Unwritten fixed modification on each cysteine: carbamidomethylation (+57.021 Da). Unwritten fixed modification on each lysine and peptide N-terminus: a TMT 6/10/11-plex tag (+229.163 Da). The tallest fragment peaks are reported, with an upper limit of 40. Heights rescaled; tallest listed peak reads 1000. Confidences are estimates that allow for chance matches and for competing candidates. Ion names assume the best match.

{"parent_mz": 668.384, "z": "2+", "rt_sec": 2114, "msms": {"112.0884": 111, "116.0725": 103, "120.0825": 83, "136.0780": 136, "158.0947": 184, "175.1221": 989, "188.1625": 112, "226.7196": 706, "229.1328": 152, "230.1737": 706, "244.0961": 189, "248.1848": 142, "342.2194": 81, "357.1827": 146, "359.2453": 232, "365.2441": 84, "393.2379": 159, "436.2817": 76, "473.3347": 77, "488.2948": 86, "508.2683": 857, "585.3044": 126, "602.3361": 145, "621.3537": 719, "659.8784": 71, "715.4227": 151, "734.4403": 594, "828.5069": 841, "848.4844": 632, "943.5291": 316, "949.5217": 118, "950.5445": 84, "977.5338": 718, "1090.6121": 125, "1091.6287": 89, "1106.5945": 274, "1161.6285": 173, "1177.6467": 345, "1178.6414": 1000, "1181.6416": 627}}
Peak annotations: y1 at 175.1221 | b2 at 508.2683 | y7 at 828.5069 | b3 at 621.3537 | b6 at 977.5338 | tag ion at 230.1737 | b5 at 848.4844 | b4 at 734.4403 | y8 at 943.5291 | y3 at 359.2453 | int NE at 244.0961 | y1-NH3 at 158.0947 | b1 at 393.2379 | y2-NH3 at 229.1328 | y6 at 715.4227 | int LNE at 357.1827 | y5 at 602.3361 | immonium Y at 136.0780 | y5-NH3 at 585.3044 | b7 at 1090.6121 | a6 at 949.5217 | immonium R-NH3 at 112.0884 | b7 isotope at 1091.6287 | y4 at 488.2948 | a1 at 365.2441 | y3-NH3 at 342.2194 | parent-NH3++ at 659.8784
Putative IDs:
1) YDLLNELAR (very high, 99%)
Matched intensity: 70% | Residues whose order the peaks leave open: none

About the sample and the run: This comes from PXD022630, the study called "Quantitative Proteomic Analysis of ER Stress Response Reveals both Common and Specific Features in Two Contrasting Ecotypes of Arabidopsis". Sample from Arabidopsis thaliana. Recorded for this sample: material: whole seedlings. Digestion: trypsin. The mass spectrometer used was Q Exactive, with HCD as the fragmentation method.